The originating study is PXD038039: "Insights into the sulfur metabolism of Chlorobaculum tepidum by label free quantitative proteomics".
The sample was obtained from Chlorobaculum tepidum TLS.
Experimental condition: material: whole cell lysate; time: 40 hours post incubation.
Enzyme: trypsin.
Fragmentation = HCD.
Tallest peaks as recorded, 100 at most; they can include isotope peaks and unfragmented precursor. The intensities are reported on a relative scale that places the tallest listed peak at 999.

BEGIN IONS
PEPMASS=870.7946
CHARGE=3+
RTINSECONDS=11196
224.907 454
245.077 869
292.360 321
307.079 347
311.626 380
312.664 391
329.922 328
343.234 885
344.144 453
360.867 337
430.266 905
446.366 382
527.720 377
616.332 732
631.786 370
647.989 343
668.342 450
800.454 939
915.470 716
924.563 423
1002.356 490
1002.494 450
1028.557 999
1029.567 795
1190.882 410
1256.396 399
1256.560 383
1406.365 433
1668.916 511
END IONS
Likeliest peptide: EDVVEYHVGQISLLIDALADSPVK, fairly high, 90%
PTMs: none
Formula: C117H188N28O39
Calculated mass: 2609.3588 Da
Matched intensity: 48%
Bond coverage: 8 of 23
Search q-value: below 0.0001
Protein: NAD-dependent epimerase/dehydratase domain-containing protein (CT0189, Q8KFY1)
Taxon: Chlorobaculum tepidum
Order not shown by the fragments: E1-D2, V4-L14, A17-L18, A19-D20, P22-K24
Annotation:
343.234  y3
430.266  y4
616.332  y6
800.454  y8
915.470  y9
1028.557  y10
245.077  b2
344.144  b3
1029.567  y10 iso1